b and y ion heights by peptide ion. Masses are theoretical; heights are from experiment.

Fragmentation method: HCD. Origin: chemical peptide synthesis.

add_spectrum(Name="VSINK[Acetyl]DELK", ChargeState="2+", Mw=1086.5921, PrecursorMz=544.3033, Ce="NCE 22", ms2={147.113: (16, "y1+"), 187.108: (49, "b2+"), 260.197: (15, "y2+"), 300.192: (4, "b3+"), 389.239: (6, "y3+"), 414.235: (7, "b4+"), 451.253: (100, "y7++"), 494.769: (49, "y8++"), 504.266: (19, "y4+"), 584.340: (5, "b5+"), 674.372: (25, "y5+"), 699.367: (5, "b6+"), 788.415: (100, "y6+"), 828.410: (7, "b7+"), 901.499: (89, "y7+"), 941.494: (7, "b8+"), 988.531: (69, "y8+")})

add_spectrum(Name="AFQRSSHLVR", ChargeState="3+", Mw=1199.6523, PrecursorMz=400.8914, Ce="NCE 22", ms2={175.119: (4, "y1+"), 219.113: (9, "b2+"), 262.669: (16, "y4++"), 274.187: (13, "y2+"), 306.185: (2, "y5++"), 339.172: (1, "b6++"), 349.701: (1, "y6++"), 387.271: (38, "y3+"), 407.701: (28, "b7++"), 427.751: (9, "y7++"), 464.243: (6, "b8++"), 491.781: (100, "y8++"), 524.330: (8, "y4+"), 565.315: (37, "y9++"), 590.305: (1, "b5+"), 611.362: (1, "y5+"), 677.337: (9, "b6+"), 814.395: (2, "b7+")})

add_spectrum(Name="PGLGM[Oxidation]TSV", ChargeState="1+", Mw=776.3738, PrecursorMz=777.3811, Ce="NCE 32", ms2={155.081: (74, "b2+"), 205.118: (13, "y2+"), 268.166: (55, "b3+"), 306.166: (32, "y3+"), 325.187: (89, "b4+"), 453.201: (21, "y4+"), 472.222: (100, "b5+"), 510.223: (15, "y5+"), 573.270: (34, "b6+"), 623.307: (15, "y6+"), 660.302: (40, "b7+"), 680.328: (19, "y7+")})

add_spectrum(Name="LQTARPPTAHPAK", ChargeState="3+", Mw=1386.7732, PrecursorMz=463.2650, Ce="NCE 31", ms2={147.113: (8, "y1+"), 218.150: (4, "y2+"), 242.150: (14, "b2+"), 315.203: (42, "y3+"), 409.730: (2, "y8++"), 414.235: (3, "b4+"), 452.262: (3, "y4+"), 487.780: (2, "y9++"), 523.299: (11, "y5+"), 537.296: (1, "b10++"), 573.823: (100, "y11++"), 621.341: (2, "b12++"), 624.346: (1, "y6+"), 637.852: (27, "y12++"), 818.452: (5, "y8+"), 936.526: (2, "b9+")})

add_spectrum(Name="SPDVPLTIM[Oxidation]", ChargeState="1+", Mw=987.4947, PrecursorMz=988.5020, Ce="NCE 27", ms2={166.053: (5, "y1+"), 279.137: (5, "y2+"), 300.119: (10, "b3+"), 380.185: (7, "y3+"), 399.187: (17, "b4+"), 496.240: (5, "b5+"), 590.322: (100, "y5+"), 609.324: (10, "b6+"), 689.390: (4, "y6+"), 710.372: (8, "b7+"), 823.456: (8, "b8+")})

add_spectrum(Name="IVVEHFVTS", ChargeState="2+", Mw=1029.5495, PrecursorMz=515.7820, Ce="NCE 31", ms2={106.050: (37, "y1+"), 207.098: (87, "y2+"), 213.160: (100, "b2+"), 312.228: (3, "b3+"), 363.203: (15, "b6++"), 412.737: (4, "b7++"), 578.330: (24, "b5+"), 719.336: (10, "y6+"), 725.398: (63, "b6+"), 818.404: (73, "y7+"), 824.466: (40, "b7+"), 917.473: (31, "y8+"), 925.514: (6, "b8+")})

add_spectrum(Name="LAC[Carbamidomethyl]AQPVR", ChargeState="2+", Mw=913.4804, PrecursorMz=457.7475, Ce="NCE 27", ms2={175.119: (10, "y1+"), 185.128: (35, "b2+"), 274.187: (1, "y2+"), 345.159: (21, "b3+"), 365.687: (65, "y6++"), 371.240: (62, "y3+"), 401.205: (11, "y7++"), 416.196: (4, "b4+"), 499.299: (34, "y4+"), 544.255: (4, "b5+"), 570.336: (65, "y5+"), 730.366: (100, "y6+"), 801.404: (35, "y7+")})

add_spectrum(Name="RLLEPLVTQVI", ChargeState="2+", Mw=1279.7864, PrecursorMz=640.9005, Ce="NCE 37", ms2={132.102: (9, "y1+"), 231.170: (13, "y2+"), 270.192: (1, "b2+"), 305.190: (12, "b5++"), 361.732: (4, "b6++"), 383.277: (5, "b3+"), 411.266: (4, "b7++"), 461.790: (8, "b8++"), 512.319: (51, "b4+"), 525.819: (2, "b9++"), 609.372: (15, "b5+"), 722.456: (100, "b6+"), 821.524: (51, "b7+"), 922.572: (15, "b8+"), 1050.631: (38, "b9+"), 1149.699: (2, "b10+")})

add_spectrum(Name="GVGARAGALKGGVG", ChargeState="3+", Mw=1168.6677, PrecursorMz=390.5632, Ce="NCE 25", ms2={157.097: (6, "b2+"), 469.780: (4, "b11++"), 478.785: (2, "y11++"), 507.296: (100, "y12++")})

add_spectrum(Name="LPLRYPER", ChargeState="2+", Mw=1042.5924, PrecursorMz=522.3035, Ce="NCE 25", ms2={175.119: (100, "y1+"), 211.144: (6, "b2+"), 304.162: (1, "y2+"), 360.693: (3, "y5++"), 401.214: (6, "y3+"), 417.235: (6, "y6++"), 435.248: (8, "b7++"), 465.761: (15, "y7++"), 480.329: (13, "b4+"), 564.278: (17, "y4+"), 643.393: (6, "b5+"), 869.488: (80, "b7+")})

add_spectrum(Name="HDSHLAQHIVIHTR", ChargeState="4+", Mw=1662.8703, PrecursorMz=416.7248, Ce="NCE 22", ms2={175.119: (4, "y1+"), 207.116: (8, "y3++"), 239.096: (11, "b4++"), 253.093: (6, "b2+"), 263.658: (7, "y4++"), 276.167: (7, "y2+"), 292.512: (1, "y7+++"), 295.638: (14, "b5++"), 309.479: (9, "b8+++"), 313.193: (10, "y5++"), 331.156: (10, "b6++"), 347.174: (27, "b9+++"), 358.877: (3, "y9+++"), 369.735: (12, "y6++"), 380.197: (28, "b10+++"), 395.186: (8, "b7++"), 396.572: (16, "y10+++"), 413.226: (31, "y3+"), 417.891: (4, "b11+++"), 438.264: (13, "y7++"), 442.258: (1, "y11+++"), 463.578: (3, "b12+++"), 463.715: (100, "b8++"), 471.269: (9, "y12+++"), 477.184: (23, "b4+"), 497.260: (8, "b13+++"), 502.293: (6, "y8++"), 509.611: (11, "y13+++"), 520.257: (23, "b9++"), 526.310: (50, "y4+"), 537.812: (26, "y9++"), 569.791: (18, "b10++"), 590.268: (1, "b5+"), 594.354: (15, "y10++"), 625.378: (48, "y5+"), 661.305: (3, "b6+"), 738.462: (6, "y6+"), 789.364: (11, "b7+"), 875.521: (1, "y7+")})

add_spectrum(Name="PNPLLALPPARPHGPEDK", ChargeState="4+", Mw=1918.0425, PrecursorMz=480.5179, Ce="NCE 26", ms2={147.113: (2, "y1+"), 212.103: (8, "b2+"), 262.140: (3, "y2+"), 309.156: (1, "b3+"), 368.525: (1, "y10+++"), 400.876: (44, "y11+++"), 422.240: (6, "b4+"), 488.235: (2, "y4+"), 535.324: (8, "b5+"), 545.257: (2, "y5+"), 552.283: (42, "y10++"), 569.990: (6, "y16+++"), 600.810: (100, "y11++"), 606.361: (38, "b6+"), 657.352: (5, "y12++"), 692.870: (5, "y13++"), 719.445: (7, "b7+"), 749.412: (6, "y14++"), 805.954: (1, "y15++"), 1103.559: (1, "y10+")})

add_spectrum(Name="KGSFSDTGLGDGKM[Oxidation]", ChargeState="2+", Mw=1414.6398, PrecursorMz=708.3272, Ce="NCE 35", ms2={166.053: (100, "y1+"), 186.124: (47, "b2+"), 273.156: (8, "b3+"), 294.148: (24, "y2+"), 351.170: (47, "y3+"), 420.224: (8, "b4+"), 466.197: (14, "y4+"), 507.256: (6, "b5+"), 523.218: (20, "y5+"), 622.283: (24, "b6+"), 625.804: (6, "b13++"), 636.302: (6, "y6+"), 693.324: (8, "y7+"), 723.331: (8, "b7+"), 780.352: (12, "b8+"), 794.371: (10, "y8+"), 893.436: (20, "b9+"), 950.458: (10, "b10+"), 996.430: (6, "y10+"), 1065.485: (18, "b11+"), 1122.506: (10, "b12+"), 1250.601: (4, "b13+"), 1287.552: (4, "y13+")})

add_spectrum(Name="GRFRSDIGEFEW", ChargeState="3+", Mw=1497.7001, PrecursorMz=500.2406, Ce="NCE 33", ms2={205.097: (49, "y1+"), 214.130: (1, "b2+"), 334.140: (1, "y2+"), 360.183: (34, "b6++"), 416.725: (2, "b7++"), 445.236: (7, "b8++"), 509.757: (96, "b9++"), 583.291: (45, "b10++"), 647.812: (100, "b11++"), 719.358: (2, "b6+"), 1018.506: (2, "b9+")})